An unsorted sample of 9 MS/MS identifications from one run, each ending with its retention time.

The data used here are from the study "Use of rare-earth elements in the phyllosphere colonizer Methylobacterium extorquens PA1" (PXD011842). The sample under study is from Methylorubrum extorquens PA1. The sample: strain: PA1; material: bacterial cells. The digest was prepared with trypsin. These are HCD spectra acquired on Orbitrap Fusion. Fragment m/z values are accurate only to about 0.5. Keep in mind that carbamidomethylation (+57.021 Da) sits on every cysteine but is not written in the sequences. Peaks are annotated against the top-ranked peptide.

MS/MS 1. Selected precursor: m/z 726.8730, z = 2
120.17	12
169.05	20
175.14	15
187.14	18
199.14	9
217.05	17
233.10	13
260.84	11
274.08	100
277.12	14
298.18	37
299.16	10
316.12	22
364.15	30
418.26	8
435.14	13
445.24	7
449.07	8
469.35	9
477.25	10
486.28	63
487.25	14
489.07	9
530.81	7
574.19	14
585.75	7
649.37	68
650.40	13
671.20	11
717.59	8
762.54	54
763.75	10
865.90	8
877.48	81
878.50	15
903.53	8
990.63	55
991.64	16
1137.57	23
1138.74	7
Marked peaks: 120.17 -> imm F | 169.05 -> b(2)-H2O+ | 175.14 -> y(1)+ | 187.14 -> b(2)+ | 274.08 -> y(2)+ | 298.18 -> b(3)-H2O+ | 316.12 -> b(3)+ | 445.24 -> b(4)-H2O+ | 469.35 -> y(4)-NH3+ | 486.28 -> y(4)+ | 487.25 -> y(4)+ iso1 | 649.37 -> y(5)+ | 650.40 -> y(5)+ iso1 | 762.54 -> y(6)+ | 877.48 -> y(7)+ | 878.50 -> y(7)+ iso1 | 990.63 -> y(8)+ | 991.64 -> y(8)+ iso1 | 1137.57 -> y(9)+ | 1138.74 -> y(9)+ iso1
Top hit: VSEFLDLYPDVR [99%]
Retention time: 79.4 min

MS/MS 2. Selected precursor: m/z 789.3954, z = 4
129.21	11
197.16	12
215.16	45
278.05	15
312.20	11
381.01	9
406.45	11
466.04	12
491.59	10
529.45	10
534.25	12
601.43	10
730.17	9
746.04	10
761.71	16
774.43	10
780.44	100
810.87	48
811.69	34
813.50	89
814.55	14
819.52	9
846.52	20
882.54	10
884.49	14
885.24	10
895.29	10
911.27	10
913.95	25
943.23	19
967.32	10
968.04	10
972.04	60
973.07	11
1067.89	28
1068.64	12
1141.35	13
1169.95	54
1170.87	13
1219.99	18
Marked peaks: 215.16 -> a(2)+ | 312.20 -> b(3)-H2O+ | 466.04 -> y(8)++ | 534.25 -> y(9)++ | 601.43 -> y(5)+ | 730.17 -> y(6)+ | 780.44 -> y(21)+++ or b(22)+++ | 813.50 -> y(22)+++ | 882.54 -> b(17)++ | 884.49 -> y(24)+++ | 911.27 -> y(16)++ | 967.32 -> y(17)++ | 1067.89 -> y(19)++ | 1141.35 -> y(20)++ | 1169.95 -> y(21)++ or b(22)++
Top hit: EISSSDVVGFAEITGDRNPIHLSEHFAAR [99%]
Retention time: 74.0 min

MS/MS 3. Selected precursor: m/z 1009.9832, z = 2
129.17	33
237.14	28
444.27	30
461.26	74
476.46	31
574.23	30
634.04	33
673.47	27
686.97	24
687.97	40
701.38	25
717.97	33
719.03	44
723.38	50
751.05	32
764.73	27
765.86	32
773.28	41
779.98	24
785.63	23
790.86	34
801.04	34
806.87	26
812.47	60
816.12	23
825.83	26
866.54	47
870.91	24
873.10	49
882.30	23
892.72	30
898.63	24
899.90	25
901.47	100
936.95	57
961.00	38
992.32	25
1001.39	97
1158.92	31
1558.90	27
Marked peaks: 129.17 -> y(1)-H2O+ | 237.14 -> b(2)+ | 444.27 -> y(4)-NH3+ | 461.26 -> y(4)+ | 574.23 -> y(5)+ | 687.97 -> b(12)++ | 723.38 -> b(13)++ | 779.98 -> b(14)++ | 790.86 -> y(14)++ | 873.10 -> b(15)++ | 882.30 -> b(8)+ | 901.47 -> b(16)++ | 936.95 -> b(17)++ | 1001.39 -> precursor-H2O++ | 1558.90 -> b(14)+
Top hit: HVSDDATRESFEAIWGAK [99%]
Retention time: 57.2 min

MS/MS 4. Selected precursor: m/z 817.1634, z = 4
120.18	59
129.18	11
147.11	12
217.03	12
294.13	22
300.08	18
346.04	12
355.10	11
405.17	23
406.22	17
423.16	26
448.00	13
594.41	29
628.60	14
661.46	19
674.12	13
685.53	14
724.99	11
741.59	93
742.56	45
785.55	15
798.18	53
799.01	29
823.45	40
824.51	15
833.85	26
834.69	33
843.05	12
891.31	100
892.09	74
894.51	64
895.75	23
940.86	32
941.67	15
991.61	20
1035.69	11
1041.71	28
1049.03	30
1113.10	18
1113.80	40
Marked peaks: 120.18 -> imm F | 129.18 -> y(1)-H2O+ | 147.11 -> y(1)+ | 294.13 -> y(2)+ | 405.17 -> y(3)-H2O+ | 423.16 -> y(3)+ | 448.00 -> y(8)++ | 594.41 -> b(16)+++ | 628.60 -> b(11)++ | 661.46 -> b(18)+++ | 741.59 -> b(13)++ | 798.18 -> b(14)++ | 823.45 -> y(7)+ | 824.51 -> y(7)+ iso1 | 833.85 -> b(15)++ | 891.31 -> b(16)++ | 894.51 -> y(8)+ | 940.86 -> b(17)++ | 1041.71 -> y(9)+ | 1049.03 -> b(19)++ | 1113.10 -> b(20)++
Top hit: YGVDKPDLRNPLIIADVTDEFADDAVEFK [99%]
Retention time: 97.0 min

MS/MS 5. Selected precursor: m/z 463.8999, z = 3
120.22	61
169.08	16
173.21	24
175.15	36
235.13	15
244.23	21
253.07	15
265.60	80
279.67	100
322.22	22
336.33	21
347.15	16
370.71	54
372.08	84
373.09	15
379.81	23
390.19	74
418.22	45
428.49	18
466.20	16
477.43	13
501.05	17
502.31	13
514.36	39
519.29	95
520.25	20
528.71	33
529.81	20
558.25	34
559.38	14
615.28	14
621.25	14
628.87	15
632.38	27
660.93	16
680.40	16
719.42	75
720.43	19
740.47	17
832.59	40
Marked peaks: 175.15 -> y(1)+ | 235.13 -> b(2)-H2O+ | 244.23 -> b(4)++ | 253.07 -> b(2)+ | 279.67 -> b(5)++ | 336.33 -> b(6)++ | 347.15 -> y(3)+ | 370.71 -> b(7)-H2O++ | 379.81 -> b(7)++ | 390.19 -> b(3)+ | 418.22 -> y(4)+ | 501.05 -> y(10)++ | 502.31 -> y(5)-NH3+ | 519.29 -> y(5)+ | 520.25 -> y(5)+ iso1 | 558.25 -> b(5)+ | 559.38 -> b(5)+ iso1 | 632.38 -> y(6)+ | 719.42 -> y(7)+ | 720.43 -> y(7)+ iso1 | 832.59 -> y(8)+
Top hit: HDHPAISLTAGDR [99%]
Retention time: 24.2 min

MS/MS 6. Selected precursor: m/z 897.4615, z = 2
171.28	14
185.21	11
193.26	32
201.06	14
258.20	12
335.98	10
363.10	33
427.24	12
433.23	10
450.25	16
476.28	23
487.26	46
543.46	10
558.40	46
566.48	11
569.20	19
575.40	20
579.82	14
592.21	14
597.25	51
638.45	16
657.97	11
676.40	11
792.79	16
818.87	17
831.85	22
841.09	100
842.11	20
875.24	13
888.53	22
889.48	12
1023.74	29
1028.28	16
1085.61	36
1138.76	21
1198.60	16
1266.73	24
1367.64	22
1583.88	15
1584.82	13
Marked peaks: 193.26 -> b(2)-H2O+ | 258.20 -> y(2)-H2O+ | 363.10 -> y(3)+ | 427.24 -> b(4)+ | 476.28 -> y(4)+ | 558.40 -> y(5)-NH3+ | 575.40 -> y(5)+ | 638.45 -> b(6)-H2O+ | 676.40 -> y(6)+ | 792.79 -> y(14)++ | 841.09 -> y(15)++ | 888.53 -> precursor-H2O++ | 1023.74 -> y(9)+ | 1138.76 -> y(10)+ | 1266.73 -> y(11)+ | 1367.64 -> y(12)+ | 1583.88 -> y(14)+ | 1584.82 -> y(14)+ iso1
Top hit: IPSETQDSFITVLSEK [99%]
Retention time: 75.0 min

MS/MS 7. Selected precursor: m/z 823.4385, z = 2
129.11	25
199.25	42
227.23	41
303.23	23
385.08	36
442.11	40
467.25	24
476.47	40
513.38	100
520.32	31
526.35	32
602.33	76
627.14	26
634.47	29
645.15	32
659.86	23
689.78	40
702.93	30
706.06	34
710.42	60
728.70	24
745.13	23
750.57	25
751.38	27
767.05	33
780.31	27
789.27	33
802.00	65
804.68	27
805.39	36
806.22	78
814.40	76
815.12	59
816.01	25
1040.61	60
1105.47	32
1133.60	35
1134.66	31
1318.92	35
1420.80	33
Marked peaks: 129.11 -> y(1)-H2O+ | 199.25 -> a(2)+ | 227.23 -> b(2)+ | 303.23 -> y(2)+ | 513.38 -> y(4)+ | 602.33 -> y(10)++ | 659.86 -> y(11)++ | 710.42 -> y(12)++ | 750.57 -> b(13)++ | 767.05 -> y(13)++ | 814.40 -> precursor-H2O++ | 1040.61 -> y(9)+ | 1133.60 -> b(10)+ | 1134.66 -> b(10)+ iso1
Top hit: LLTDYGFEGHPLRK [99%]
Retention time: 44.1 min

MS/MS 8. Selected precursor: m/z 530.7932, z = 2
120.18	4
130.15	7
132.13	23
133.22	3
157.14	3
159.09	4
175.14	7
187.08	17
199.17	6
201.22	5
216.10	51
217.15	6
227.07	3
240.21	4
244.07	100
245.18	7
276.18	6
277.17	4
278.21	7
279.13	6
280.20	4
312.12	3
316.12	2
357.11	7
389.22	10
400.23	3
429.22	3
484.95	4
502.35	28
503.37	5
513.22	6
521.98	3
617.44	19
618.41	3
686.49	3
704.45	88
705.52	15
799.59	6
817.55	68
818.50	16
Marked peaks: 157.14 -> y(1)-H2O+ | 159.09 -> imm W | 175.14 -> y(1)+ | 216.10 -> a(2)+ | 244.07 -> b(2)+ | 276.18 -> y(2)+ | 357.11 -> b(3)+ | 389.22 -> y(3)+ | 502.35 -> y(4)+ | 503.37 -> y(4)+ iso1 | 521.98 -> precursor-H2O++ | 617.44 -> y(5)+ | 618.41 -> y(5)+ iso1 | 686.49 -> y(6)-H2O+ | 704.45 -> y(6)+ | 705.52 -> y(6)+ iso1 | 817.55 -> y(7)+ | 818.50 -> y(7)+ iso1
Top hit: GWLSDLLTR [99%]
Retention time: 87.2 min

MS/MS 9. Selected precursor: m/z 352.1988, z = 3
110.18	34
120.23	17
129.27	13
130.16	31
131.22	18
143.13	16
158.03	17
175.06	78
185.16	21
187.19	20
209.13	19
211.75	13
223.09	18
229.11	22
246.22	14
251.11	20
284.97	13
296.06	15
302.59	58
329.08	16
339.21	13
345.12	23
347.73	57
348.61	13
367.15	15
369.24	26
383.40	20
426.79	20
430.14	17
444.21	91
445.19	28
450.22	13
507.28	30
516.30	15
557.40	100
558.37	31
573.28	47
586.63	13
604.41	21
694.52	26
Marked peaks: 110.18 -> imm H | 158.03 -> y(1)-NH3+ | 175.06 -> y(1)+ | 229.11 -> y(2)-NH3+ | 246.22 -> y(2)+ | 284.97 -> y(8)+++ | 345.12 -> y(3)+ | 347.73 -> y(6)++ | 383.40 -> y(7)++ | 426.79 -> y(8)++ | 444.21 -> y(4)+ | 445.19 -> y(4)+ iso1 | 557.40 -> y(5)+ | 558.37 -> y(5)+ iso1 | 694.52 -> y(6)+
Top hit: MASAHLVVAR [99%]
Retention time: 23.7 min